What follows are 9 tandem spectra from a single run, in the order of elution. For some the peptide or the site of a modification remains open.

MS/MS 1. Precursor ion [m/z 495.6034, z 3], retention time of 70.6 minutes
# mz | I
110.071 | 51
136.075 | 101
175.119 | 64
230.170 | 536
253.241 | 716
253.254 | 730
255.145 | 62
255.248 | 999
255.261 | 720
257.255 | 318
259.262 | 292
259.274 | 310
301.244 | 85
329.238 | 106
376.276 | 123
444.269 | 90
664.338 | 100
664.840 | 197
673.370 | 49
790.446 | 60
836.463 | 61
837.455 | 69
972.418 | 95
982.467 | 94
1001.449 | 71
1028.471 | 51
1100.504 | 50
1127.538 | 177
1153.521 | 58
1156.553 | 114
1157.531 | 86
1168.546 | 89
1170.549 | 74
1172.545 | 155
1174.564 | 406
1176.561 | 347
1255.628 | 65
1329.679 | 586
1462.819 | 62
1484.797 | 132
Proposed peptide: no peptide assigned
Precursor neutral mass: 1483.788 Da

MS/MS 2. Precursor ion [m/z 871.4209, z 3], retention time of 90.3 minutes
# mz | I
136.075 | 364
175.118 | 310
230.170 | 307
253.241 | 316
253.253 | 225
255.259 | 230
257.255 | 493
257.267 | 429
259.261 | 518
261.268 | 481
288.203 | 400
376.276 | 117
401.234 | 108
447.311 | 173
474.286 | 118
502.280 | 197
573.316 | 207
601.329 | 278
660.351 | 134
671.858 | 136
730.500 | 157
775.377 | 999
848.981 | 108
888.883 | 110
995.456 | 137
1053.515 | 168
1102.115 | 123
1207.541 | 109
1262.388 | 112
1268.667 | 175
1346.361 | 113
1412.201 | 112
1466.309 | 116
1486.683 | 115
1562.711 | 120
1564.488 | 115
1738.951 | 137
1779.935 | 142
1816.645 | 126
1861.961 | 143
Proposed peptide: (+229.16)-GNTASDYGPN(+0.98)GTITEM(+15.99)RPSELR
P(correct): 90%
PTMs: a TMT 6/10/11-plex tag on the N-terminus, deamidation on N10 and oxidation on M16; Calculated mass: 2611.2387 Da; Precursor error: +0.8 ppm; Organism: Mytilus galloprovincialis; Precursor neutral mass: 2611.241 Da; Residues the ladder does not order: G1-N2, Y7-G8, P9-N10, G11-R17, P18-E20
Assigned peaks: 136.08 immonium Y, 175.12 y1, 230.17 cleaved tag, 288.20 y2, 401.23 b2, 474.29 a3, 502.28 b3, 573.32 b4, 601.33 y5, 660.35 b5, 775.38 b6, 995.46 b8, 1207.54 b10, 1562.71 b14-NH3

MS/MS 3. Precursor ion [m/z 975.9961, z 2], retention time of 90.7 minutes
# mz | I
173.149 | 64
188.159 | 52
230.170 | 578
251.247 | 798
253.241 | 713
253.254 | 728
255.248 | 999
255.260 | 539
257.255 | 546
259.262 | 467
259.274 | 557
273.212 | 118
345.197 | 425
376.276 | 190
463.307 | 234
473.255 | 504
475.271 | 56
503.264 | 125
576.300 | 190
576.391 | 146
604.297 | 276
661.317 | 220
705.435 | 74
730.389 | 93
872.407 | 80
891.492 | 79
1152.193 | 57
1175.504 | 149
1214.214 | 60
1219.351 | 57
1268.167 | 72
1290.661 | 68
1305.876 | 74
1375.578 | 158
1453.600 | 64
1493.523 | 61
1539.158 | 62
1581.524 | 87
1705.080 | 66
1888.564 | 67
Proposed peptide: no reliable match
Precursor neutral mass: 1949.978 Da

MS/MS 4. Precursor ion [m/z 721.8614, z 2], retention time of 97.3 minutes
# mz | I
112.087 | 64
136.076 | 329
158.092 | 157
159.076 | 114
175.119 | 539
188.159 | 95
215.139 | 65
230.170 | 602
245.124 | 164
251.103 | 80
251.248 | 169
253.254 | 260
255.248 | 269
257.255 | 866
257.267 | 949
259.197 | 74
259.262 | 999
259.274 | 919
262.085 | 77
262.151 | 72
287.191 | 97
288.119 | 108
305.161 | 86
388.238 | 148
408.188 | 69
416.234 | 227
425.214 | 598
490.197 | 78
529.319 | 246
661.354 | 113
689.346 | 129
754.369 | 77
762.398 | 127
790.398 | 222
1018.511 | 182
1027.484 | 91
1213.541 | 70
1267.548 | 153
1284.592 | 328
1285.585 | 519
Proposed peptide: (+229.16)-GELC(+57.02)TLDYSR
P(correct): 75%
Precursor neutral mass: 1441.708 Da
Assigned peaks: 112.09 immonium R-NH3, 136.08 immonium Y, 158.09 y1-NH3, 175.12 y1, 230.17 cleaved tag, 245.12 y2-NH3, 259.20 a1, 262.15 y2, 287.19 b1, 388.24 a2, 408.19 y3-NH3, 416.23 b2, 425.21 y3, 490.20 C(+57.02)TLD internal, 529.32 b3, 661.35 a4, 689.35 b4, 754.37 y6, 762.40 a5, 790.40 b5, 1018.51 b7, 1027.48 y8

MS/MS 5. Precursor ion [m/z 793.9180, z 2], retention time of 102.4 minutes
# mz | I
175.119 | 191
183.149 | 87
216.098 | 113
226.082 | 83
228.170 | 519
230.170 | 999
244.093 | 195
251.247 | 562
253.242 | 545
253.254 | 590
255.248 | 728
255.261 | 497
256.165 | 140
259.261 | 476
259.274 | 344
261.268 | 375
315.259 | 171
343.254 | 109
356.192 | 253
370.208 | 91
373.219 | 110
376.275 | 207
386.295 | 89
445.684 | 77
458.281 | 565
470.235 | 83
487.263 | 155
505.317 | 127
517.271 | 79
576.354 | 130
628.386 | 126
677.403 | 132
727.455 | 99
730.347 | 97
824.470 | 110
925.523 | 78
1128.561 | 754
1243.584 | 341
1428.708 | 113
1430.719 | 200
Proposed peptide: (+229.16)-LN(+0.98)GLVENENPTR at M+1
P(correct): 90%
PTMs: a TMT 6/10/11-plex tag on the N-terminus and deamidation on N2; Calculated mass: 1584.8310 Da; Organism: Mytilus galloprovincialis; Precursor neutral mass: 1585.821 Da (M+1 peak); Residues the ladder does not order: G3-L4, N7-E8, P10-T11
Assigned peaks: 175.12 y1, 230.17 cleaved tag, 315.26 a1, 343.25 b1, 356.19 y3-NH3, 373.22 y3, 458.28 b2, 470.24 y4-NH3, 487.26 y4, 628.39 b4, 727.46 b5, 730.35 y6, 1128.56 y10, 1243.58 y11

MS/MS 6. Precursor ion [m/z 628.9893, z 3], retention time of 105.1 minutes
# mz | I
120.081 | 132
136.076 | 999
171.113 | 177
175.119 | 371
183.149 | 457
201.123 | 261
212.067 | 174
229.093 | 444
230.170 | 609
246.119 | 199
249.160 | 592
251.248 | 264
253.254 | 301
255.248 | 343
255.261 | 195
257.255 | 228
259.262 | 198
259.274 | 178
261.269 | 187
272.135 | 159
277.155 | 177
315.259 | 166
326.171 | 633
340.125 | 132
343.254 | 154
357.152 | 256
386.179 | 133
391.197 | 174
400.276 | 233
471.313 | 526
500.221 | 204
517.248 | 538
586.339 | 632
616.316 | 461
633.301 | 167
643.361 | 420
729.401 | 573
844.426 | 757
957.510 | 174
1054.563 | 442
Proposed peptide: YINNQPTPIDIVNNNR
P(correct): 99%
PTMs: none; Calculated mass: 1883.9490 Da; Precursor error: -1.5 ppm; Organism: Mytilus galloprovincialis; Precursor neutral mass: 1883.946 Da; Residues the ladder does not order: Y1-I2, N4-Q5, P6-T7
Assigned peaks: 136.08 immonium Y, 175.12 y1, 229.09 NN internal, 249.16 a2, 272.14 y2-NH3, 277.16 b2, 326.17 PID internal, 357.15 NNQ internal, 386.18 y3-NH3, 391.20 b3, 500.22 y4-NH3, 517.25 y4, 616.32 y5, 633.30 b5, 729.40 y6, 844.43 y7, 957.51 y8, 1054.56 y9

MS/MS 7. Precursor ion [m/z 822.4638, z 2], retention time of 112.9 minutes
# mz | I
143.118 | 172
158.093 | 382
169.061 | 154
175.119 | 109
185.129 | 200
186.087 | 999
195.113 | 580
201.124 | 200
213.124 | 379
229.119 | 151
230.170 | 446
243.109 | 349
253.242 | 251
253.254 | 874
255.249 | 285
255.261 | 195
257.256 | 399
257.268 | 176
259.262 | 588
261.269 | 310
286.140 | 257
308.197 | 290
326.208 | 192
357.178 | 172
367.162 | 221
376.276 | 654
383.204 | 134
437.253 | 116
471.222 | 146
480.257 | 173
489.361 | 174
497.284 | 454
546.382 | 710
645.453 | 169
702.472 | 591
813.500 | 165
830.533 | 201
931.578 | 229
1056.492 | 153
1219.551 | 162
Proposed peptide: NAGLDIETQGVGIK(+229.16)
P(correct): 99%
PTMs: a TMT 6/10/11-plex tag on K14; Calculated mass: 1642.9093 Da; Precursor error: +2.3 ppm; Organism: Mytilus galloprovincialis; Precursor neutral mass: 1642.913 Da; Residues the ladder does not order: N1-A2, L4-D5, I6-E7
Assigned peaks: 158.09 a2, 169.06 b2-NH3, 186.09 b2, 230.17 cleaved tag, 243.11 b3, 286.14 GLD internal, 357.18 AGLD internal, 376.28 y1, 471.22 b5, 489.36 y2, 546.38 y3, 645.45 y4, 702.47 y5, 813.50 y6-NH3, 830.53 y6, 931.58 y7

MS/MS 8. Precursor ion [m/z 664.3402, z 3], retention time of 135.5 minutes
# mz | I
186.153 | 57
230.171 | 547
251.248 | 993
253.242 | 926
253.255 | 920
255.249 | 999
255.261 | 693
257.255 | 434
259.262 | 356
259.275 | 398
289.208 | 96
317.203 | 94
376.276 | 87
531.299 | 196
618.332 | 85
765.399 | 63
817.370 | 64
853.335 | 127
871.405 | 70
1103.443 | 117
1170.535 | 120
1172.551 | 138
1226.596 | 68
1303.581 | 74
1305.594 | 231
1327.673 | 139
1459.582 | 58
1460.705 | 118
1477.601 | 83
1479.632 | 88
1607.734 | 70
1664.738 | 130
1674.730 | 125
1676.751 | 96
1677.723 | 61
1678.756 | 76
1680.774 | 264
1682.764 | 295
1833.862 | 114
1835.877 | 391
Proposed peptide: unknown
Precursor neutral mass: 1989.999 Da

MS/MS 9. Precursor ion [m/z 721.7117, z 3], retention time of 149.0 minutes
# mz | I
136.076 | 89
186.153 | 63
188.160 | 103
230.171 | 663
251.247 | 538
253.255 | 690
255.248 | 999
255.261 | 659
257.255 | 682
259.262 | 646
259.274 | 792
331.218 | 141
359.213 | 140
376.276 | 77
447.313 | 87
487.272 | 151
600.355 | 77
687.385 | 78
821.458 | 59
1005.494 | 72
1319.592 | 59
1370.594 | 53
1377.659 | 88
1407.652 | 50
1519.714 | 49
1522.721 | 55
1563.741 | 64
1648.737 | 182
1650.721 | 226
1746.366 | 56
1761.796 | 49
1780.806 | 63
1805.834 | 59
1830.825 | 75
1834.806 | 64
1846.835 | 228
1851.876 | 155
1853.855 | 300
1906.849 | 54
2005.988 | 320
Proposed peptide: (+229.16)-EQLSVYEELSGTEAK(+229.16), carrying a sodium ion in place of a proton (+21.982 Da) at an undetermined site
P(correct): 40%
Precursor neutral mass: 2162.113 Da
Assigned peaks: 136.08 immonium Y, 230.17 cleaved tag, 331.22 a1, 359.21 b1, 376.28 y1, 447.31 y2, 487.27 b2, 600.36 b3, 687.39 b4, 1377.66 y10

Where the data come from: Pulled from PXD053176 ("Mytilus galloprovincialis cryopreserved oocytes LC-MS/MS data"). The sample comes from Mytilus galloprovincialis. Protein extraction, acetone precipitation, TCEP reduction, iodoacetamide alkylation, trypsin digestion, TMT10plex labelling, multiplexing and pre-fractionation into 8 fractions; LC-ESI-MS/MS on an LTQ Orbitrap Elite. Sample conditions: material: oocytes; multiplexed conditions: seawater control, DMSO 1.5 M, ethylene glycol 1.5 M, each cryoprotectant with flash freezing or monitored slow freezing; fraction: 2. Protein cleavage by trypsin. Acquisition instrument: LTQ Orbitrap Elite.